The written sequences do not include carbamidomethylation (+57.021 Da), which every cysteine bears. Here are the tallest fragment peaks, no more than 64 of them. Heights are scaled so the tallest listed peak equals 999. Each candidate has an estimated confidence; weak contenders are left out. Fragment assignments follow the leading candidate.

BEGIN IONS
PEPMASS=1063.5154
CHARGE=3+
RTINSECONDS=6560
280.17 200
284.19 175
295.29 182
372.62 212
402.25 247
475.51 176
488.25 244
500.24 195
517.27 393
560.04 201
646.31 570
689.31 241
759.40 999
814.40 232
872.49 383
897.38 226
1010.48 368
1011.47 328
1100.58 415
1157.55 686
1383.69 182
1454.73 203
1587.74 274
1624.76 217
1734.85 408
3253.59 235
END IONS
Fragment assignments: y3 402.25, y4 517.27, y5 646.31, y6 759.40, y7 872.49, y9 1100.58, y13 1587.74, y14 1734.85, b8 1010.48, b9 1157.55, b12 1454.73
Best candidate: DVDKEFYLFPTVFDENES[Formyl]LLLEDNIR
Probability: 40%
Observed mass: 3187.524 Da

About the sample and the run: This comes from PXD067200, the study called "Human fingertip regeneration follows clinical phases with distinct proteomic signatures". In terms of species, the sample is from Homo sapiens. Conditions of this sample: material: wound fluid; clinical group: fingertip amputation wound; treatment: silicone finger cap. The peptides result from digestion with trypsin. For these measurements the instrument was Q Exactive HF.